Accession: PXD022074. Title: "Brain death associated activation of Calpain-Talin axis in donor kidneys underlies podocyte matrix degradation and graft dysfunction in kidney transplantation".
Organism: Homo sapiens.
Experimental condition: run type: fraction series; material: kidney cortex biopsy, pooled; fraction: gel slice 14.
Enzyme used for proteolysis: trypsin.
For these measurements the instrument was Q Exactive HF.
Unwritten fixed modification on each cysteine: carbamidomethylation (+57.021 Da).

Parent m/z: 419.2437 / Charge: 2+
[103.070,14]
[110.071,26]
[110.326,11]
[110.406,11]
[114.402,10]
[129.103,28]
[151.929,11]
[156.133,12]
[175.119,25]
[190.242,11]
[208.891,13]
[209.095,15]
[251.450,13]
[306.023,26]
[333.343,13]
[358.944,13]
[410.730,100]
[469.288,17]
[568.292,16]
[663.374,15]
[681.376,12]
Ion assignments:
175.119: y1 +R
568.292: y5
681.376: y6 +L
469.288: b4
663.374: b6 +HG
410.730: prec-NH3^2
110.071: immonium H
Match: RLQAHGR
Certainty: 95%
Mods: none; Calculated monoisotopic mass: 836.4729 Da; Precursor mass error: -0.1 ppm; Explained intensity: 51%; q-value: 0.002; Measured neutral mass: 836.473 Da; Order not shown by the fragments: Q3-A4, H5-G6